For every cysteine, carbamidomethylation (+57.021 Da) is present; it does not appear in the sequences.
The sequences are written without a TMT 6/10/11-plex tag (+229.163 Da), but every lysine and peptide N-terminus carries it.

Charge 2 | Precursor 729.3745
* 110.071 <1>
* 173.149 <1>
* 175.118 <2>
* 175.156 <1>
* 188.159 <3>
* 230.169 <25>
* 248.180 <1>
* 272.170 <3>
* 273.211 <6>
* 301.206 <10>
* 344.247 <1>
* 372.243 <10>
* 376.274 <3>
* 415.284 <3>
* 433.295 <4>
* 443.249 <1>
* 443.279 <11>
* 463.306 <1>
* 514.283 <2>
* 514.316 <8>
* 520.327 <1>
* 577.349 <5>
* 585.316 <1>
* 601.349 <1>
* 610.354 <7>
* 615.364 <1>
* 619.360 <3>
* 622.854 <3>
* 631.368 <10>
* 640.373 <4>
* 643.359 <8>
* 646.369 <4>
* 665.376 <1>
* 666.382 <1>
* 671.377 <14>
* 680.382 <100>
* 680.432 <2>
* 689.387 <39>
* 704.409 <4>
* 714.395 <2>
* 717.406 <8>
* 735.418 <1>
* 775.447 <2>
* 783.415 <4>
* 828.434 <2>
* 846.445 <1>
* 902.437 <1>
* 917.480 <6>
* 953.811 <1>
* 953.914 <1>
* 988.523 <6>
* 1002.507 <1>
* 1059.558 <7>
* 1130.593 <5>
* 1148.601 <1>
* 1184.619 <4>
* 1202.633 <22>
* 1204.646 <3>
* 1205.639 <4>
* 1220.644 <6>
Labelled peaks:
230.169: intact tag
273.211: a1
301.206: b1
344.247: a2
372.243: b2
376.274: y1
415.284: a3
433.295: y2
443.279: b3
514.316: b4
520.327: y3
577.349: y4
615.364: a5
643.359: b5
646.369: y5-H3PO4
680.382: precursor-H3PO4²⁺
714.395: b6
717.406: y6-H3PO4
783.415: b7-H3PO4
846.445: y7-H3PO4
917.480: y8-H3PO4
988.523: y9-H3PO4
1059.558: y10-H3PO4
Candidate peptides:
#1 AAAAEAS(+79.97)GSGK | very strong
Modified residues: phosphorylation on S7
Formula: C52[13C]8H103N14[15N]2O23P
Backbone bonds with an ion: 10 of 10
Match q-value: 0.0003
Taxon: Chlamydomonas reinhardtii
Residues whose order the peaks leave open: none

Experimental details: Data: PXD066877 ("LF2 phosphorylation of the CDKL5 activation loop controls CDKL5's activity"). In terms of species, the sample is from Chlamydomonas reinhardtii. Experimental condition: method: TMT 6-plex, Q Exactive Plus. Protein digestion was performed with trypsin. Precursors were fragmented using HCD.